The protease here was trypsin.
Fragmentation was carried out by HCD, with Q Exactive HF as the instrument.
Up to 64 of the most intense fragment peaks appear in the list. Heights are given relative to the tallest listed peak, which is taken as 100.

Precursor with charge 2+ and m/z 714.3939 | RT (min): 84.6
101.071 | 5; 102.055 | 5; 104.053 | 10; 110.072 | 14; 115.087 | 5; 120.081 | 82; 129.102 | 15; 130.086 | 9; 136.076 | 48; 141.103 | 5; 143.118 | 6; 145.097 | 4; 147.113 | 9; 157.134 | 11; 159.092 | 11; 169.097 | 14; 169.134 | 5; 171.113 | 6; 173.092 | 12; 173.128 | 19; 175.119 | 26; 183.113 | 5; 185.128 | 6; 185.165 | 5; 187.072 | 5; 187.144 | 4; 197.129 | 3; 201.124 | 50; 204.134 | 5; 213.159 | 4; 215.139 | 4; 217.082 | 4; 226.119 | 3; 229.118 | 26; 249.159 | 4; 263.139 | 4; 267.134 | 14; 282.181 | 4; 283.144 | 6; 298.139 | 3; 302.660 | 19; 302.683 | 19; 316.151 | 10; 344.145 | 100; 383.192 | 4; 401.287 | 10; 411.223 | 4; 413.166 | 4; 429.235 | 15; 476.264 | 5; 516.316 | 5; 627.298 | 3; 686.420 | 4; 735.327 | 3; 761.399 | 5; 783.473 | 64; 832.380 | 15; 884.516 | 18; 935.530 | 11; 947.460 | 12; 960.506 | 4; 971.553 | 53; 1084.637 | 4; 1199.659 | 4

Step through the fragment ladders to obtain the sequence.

The precursor ion at m/z 714.3939 carries charge 2+, so its neutral mass is 1426.773 Da.

We read the y series from the C-terminus, starting from water plus a proton (19.018):
y1 175.119: +156.101 = R
y3 401.287: +226.168 = maybe L/I + L/I
y4 516.316: +115.029 = D
y6 686.420: +170.104 = a gap that may be A + V, or G + L/I (this step gives no order)
y7 783.473: +97.053 = P
y8 884.516: +101.043 = T
y9 971.553: +87.037 = S
y10 1084.637: +113.084 = L/I
y11 1199.659: +115.022 = D
The whole peptide (MH+) lies 228.12 above the last y ion, matching a gap that may be D + L/I, or E + V (this step gives no order)

The b series goes from the N-terminus, and its starting value is a proton (1.007):
b2 229.118: +228.111 = a gap that may be D + L/I, or E + V, or M + P (this step gives no order)
b3 344.145: +115.027 = D

Sequence with mass gaps: <228.111>DLSTP<170.104>D<226.168>R. I and L are not distinguished.

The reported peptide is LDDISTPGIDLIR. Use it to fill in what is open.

228.111 = LD (calculated 228.111)
170.104 = GI (calculated 170.106)
226.168 = LI (calculated 226.168)
Calculated mass 1426.767 Da; observed 1426.773 Da.

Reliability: 0.99
Peak identities: internal GI-CO = 143.12 | internal GI = 171.11 | y1 = 175.12 | a2 = 201.12 | b2 = 229.12 | a3 = 316.15 | b3 = 344.15 | internal PGID = 383.19 | y3 = 401.29 | y4 = 516.32 | b6-H2O = 627.30 | y6 = 686.42 | y7 = 783.47 | y8 = 884.52 | y9 = 971.55 | y10 = 1084.64 | y11 = 1199.66